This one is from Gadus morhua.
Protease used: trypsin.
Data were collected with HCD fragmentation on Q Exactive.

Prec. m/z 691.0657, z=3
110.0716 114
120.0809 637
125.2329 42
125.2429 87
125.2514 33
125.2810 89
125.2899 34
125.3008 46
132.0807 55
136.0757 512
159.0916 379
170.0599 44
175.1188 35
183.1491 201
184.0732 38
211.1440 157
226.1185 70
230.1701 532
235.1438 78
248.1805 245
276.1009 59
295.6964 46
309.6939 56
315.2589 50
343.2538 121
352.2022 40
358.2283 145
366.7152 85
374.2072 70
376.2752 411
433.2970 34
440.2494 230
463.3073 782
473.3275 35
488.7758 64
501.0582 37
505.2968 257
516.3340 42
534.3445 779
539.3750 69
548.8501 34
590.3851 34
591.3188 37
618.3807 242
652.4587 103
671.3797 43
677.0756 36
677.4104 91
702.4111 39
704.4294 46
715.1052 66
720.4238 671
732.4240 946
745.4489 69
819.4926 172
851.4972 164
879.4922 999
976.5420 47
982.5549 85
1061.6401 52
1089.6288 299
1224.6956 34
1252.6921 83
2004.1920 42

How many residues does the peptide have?
It contains 13 residues.

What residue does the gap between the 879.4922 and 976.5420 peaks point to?
The separation is 97.0498, consistent with proline (P) at residue mass 97.0528.

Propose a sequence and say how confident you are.
1. (+229.16)-QFINFPIYVWASK(+229.16) (prob. 99%)

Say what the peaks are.
imm(F) = 120.0809 | imm(Y) = 136.0757 | imm(W) = 159.0916 | int. PI-CO = 183.1491 | int. PI = 211.1440 | cleaved tag = 230.1701 | y4-NH3^2+ = 352.2022 | b1 = 358.2283 | int. PIY = 374.2072 | y1 = 376.2752 | y2 = 463.3073 | b2 = 505.2968 | y3-H2O = 516.3340 | y3 = 534.3445 | a3 = 590.3851 | b3 = 618.3807 | y4-H2O = 702.4111 | a4 = 704.4294 | y4 = 720.4238 | b4 = 732.4240 | y5 = 819.4926 | a5 = 851.4972 | b5 = 879.4922 | b6 = 976.5420 | y6 = 982.5549 | a7 = 1061.6401 | b7 = 1089.6288 | a8 = 1224.6956 | b8 = 1252.6921

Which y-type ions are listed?
y1, y2, y3, y4, y5 and y6.

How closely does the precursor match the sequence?
The error is +2.1 ppm, given a calculated m/z of 691.0642.

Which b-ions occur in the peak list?
b1, b2, b3, b4, b5, b6, b7 and b8.